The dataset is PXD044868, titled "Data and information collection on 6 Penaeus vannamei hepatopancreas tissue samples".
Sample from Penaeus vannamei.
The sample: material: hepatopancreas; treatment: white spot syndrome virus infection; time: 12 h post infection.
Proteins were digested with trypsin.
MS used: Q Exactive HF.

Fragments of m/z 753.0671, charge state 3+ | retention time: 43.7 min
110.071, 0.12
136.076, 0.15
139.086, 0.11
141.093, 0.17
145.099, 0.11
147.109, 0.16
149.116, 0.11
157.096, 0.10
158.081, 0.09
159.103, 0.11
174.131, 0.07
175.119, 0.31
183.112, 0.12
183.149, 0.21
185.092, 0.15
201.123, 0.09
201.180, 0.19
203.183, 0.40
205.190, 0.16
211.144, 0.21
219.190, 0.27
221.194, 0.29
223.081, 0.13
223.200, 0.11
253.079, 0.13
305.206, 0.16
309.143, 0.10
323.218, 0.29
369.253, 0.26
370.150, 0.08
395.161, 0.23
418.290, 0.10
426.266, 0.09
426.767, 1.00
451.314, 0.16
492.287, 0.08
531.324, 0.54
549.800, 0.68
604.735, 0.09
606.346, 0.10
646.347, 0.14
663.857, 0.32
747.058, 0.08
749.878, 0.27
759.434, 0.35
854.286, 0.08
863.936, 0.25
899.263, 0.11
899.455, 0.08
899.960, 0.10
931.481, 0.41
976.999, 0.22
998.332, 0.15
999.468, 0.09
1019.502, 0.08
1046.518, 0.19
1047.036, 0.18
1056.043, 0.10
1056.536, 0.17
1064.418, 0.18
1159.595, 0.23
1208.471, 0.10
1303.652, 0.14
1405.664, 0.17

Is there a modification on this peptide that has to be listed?
Yes. What should be reported: an iTRAQ 8-plex tag on the N-terminus and an iTRAQ 8-plex tag on K1.

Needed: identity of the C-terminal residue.
Arginine (R).

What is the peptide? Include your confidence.
[iTRAQ8plex]-K[iTRAQ8plex]DMDLDGDLDALTAR
Chance of being right: 99%

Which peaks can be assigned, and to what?
ion	m/z
y1	175.119
b1 2+	369.253
b2 2+	426.767
b3 2+	492.287
y5	531.324
b4 2+	549.800
b5 2+	606.346
y6	646.347
b6 2+	663.857
precursor-H2O 3+	747.058
b8 2+	749.878
y7	759.434
b10 2+	863.936
b11 2+	899.455
b11 2+ isotope	899.960
y9	931.481
y10	1046.518
y11	1159.595
y13	1405.664

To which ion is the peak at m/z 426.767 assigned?
The peak at m/z 426.767 comes from b2 2+, that is, the first 2 residues (KD), charge 2+.

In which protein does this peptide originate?
VCBS repeat-containing protein (C7M84_000906, A0A423TV85), residues 169 to 183 (shared; other genes: 1).

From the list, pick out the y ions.
y1, y5, y6, y7, y9, y10, y11 and y13.